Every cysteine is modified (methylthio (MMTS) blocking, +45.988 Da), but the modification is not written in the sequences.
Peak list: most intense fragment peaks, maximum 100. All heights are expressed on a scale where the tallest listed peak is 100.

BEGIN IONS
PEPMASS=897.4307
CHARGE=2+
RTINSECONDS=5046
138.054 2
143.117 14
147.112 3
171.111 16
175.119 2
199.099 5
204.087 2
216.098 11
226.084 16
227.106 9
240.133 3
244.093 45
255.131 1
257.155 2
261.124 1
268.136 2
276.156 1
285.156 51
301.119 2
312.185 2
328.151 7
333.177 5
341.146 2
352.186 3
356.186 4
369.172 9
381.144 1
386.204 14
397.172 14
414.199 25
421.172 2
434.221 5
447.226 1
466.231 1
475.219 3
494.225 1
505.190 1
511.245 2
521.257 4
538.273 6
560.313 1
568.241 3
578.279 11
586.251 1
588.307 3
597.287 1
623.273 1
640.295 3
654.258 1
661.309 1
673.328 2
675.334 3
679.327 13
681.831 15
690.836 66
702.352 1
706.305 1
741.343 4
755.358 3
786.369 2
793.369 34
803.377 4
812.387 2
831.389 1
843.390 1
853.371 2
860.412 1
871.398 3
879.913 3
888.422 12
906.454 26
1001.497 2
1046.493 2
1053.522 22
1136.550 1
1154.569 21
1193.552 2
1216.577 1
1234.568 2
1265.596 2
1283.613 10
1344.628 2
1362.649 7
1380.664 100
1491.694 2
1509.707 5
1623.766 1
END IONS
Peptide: GLNEPETFINTGSTGEK 99%
Modifications: none | Molecular formula: C76H120N20O30 | Calculated mass: 1792.8479 Da | Precursor error: -0.6 ppm | Explained intensity: 84% | Backbone bonds with an ion: 15 of 16 | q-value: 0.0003 | Species: Heligmosomoides polygyrus | Stretches of unproven order: G1-L2
Identified fragments:
| m/z | ion |
|---|---|
| 1380.664 | y13 |
| 690.836 | y13^2 |
| 285.156 | b3 |
| 244.093 | internal NE |
| 793.369 | y8 |
| 906.454 | y9 |
| 414.199 | b4 |
| 1053.522 | y10 |
| 1154.569 | y11 |
| 226.084 | internal NE-H2O |
| 171.111 | b2 |
| 681.831 | y13-H2O^2 |
| 143.117 | a2 |
| 397.172 | b4-NH3 |
| 386.204 | a4 |
| 679.327 | y7 |
| 216.098 | internal NT |
| 578.279 | y6 |
| 1283.613 | y12 |
| 1362.649 | y13-H2O |
| 328.151 | internal PET |
| 333.177 | y3 |
| 1509.707 | y14 |
| 434.221 | y4 |
| 741.343 | b7 |
| 803.377 | y15-H2O^2 |
| 521.257 | y5 |
| 475.219 | internal PETF |
| 147.112 | y1 |
| 755.358 | y14^2 |
| 588.307 | internal PETFI |
| 640.295 | b6 |
| 812.387 | y15^2 |
| 341.146 | internal NEP |
| 1001.497 | b9 |
| 1265.596 | y12-H2O |
| 1491.694 | y14-H2O |
| 1623.766 | y15 |
| 1136.550 | y11-H2O |
| 494.225 | b5-NH3 |
| 276.156 | y2 |
| 623.273 | b6-NH3 |
| 860.412 | y16-NH3^2 |
| 1216.577 | b11 |

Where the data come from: Organism: Heligmosomoides polygyrus bakeri. Sample conditions: material: excretory-secretory products; time: L4 stage (6 days post infection). The proteins were cleaved with trypsin. Which instrument? LTQ Orbitrap Elite.